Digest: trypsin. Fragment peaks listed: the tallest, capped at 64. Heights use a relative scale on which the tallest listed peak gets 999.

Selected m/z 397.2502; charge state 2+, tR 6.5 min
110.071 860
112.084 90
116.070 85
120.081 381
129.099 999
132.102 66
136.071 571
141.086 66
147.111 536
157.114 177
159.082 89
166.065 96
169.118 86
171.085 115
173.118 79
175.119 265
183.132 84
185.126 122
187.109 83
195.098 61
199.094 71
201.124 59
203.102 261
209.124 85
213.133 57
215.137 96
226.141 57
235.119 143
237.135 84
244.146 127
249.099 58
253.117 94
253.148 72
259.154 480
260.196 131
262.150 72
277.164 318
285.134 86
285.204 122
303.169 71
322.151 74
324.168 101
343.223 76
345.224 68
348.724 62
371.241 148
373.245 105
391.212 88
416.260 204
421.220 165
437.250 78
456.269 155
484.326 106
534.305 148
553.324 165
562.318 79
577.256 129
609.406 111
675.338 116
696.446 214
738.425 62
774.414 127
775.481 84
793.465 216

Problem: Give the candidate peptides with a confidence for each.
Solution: PSHVLLK
Certainty: secure

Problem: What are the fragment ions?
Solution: 110.071 imm H | 147.111 y1 | 696.446 y6 | 421.220 b4 | 534.305 b5 | 260.196 y2 | 609.406 y5 | 324.168 int(SHV) | 437.250 int(SHVL) | 322.151 b3 | 348.724 y6++

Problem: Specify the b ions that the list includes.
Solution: b3, b4 and b5.